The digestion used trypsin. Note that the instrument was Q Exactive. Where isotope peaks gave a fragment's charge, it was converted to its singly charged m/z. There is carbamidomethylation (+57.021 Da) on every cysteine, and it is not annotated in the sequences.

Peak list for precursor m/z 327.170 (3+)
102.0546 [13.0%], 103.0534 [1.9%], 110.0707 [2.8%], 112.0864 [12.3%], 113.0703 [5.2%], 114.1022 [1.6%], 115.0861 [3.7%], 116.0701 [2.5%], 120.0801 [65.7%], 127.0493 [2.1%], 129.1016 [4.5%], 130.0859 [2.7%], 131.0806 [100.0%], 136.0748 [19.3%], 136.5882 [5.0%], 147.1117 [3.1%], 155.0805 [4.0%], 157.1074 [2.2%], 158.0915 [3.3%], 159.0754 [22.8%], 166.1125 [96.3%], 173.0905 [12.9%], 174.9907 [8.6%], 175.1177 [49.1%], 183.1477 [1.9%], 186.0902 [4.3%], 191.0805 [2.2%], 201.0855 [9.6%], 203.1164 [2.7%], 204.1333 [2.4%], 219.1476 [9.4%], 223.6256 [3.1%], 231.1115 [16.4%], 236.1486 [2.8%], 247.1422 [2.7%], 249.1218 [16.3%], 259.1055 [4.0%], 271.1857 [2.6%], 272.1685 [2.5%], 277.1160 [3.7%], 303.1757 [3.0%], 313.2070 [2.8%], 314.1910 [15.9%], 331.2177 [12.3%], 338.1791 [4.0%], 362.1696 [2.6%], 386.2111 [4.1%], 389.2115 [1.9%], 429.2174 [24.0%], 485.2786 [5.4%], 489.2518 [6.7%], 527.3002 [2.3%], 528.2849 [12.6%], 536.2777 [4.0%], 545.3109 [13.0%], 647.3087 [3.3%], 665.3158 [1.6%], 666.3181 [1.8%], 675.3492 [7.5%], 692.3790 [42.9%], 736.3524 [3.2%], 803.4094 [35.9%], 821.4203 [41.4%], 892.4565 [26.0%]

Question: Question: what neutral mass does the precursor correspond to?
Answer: 978.488 Da, where the mass equals 3 times (m/z − 1.00728).

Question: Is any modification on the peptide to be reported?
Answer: None to report.

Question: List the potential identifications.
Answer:
* SAEFVDRR, probability 0.99

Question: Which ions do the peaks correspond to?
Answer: 175.12 y1; 331.22 y2; 166.11 y2++; 223.63 y3++; 545.31 y4; 692.38 y5; 821.42 y6; 892.46 y7; 159.08 b2; 157.11 y1-H2O; 158.09 y1-NH3; 313.21 y2-H2O; 314.19 y2-NH3; 429.22 y3-NH3; 527.30 y4-H2O; 528.28 y4-NH3; 675.35 y5-NH3; 338.18 y5-NH3++; 803.41 y6-H2O; 131.08 a2; 173.09 internal AE-CO; 201.09 internal AE; 219.15 internal FV-CO; 247.14 internal FV; 249.12 internal EF-CO; 259.11 internal EF-H2O; 277.12 internal EF; 362.17 internal FVD; 102.05 immonium E; 112.09 immonium R-NH3; 120.08 immonium F

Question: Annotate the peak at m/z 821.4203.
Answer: The ion y6 gives the peak at m/z 821.4203; it corresponds to the last 6 residues (EFVDRR), charge 1+.

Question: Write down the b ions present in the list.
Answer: b2.